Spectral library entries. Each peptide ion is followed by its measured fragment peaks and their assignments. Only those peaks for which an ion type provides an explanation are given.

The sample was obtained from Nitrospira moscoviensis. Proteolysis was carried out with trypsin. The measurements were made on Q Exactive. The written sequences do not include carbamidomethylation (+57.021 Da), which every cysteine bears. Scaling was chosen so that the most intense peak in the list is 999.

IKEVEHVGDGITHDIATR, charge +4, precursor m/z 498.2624
175.118 311 y(1)
201.123 277 EV-CO internal
209.139 159 HV-CO internal
229.117 88 EV internal
237.134 141 HV internal
239.113 137 TH internal
249.097 166 EH-H2O internal
253.092 113 HD internal
259.139 96 y(2)-NH3
267.107 171 EH internal
347.202 301 y(3)
356.689 511 y(6)(2+)
366.175 245 VEH internal
407.213 369 y(7)(2+)
460.285 726 y(4)
464.571 155 y(13)(3+)
467.223 90 ITHD internal
492.266 223 y(9)(2+)
495.220 117 EVEH internal
575.312 999 y(5)
578.289 500 y(11)(2+)
626.321 95 y(17)(3+)
627.821 240 y(12)(2+)
712.370 448 y(6)
736.396 110 b(6)
813.417 492 y(7)
983.527 96 y(9)
1155.572 193 y(11)
Match probability: 0.99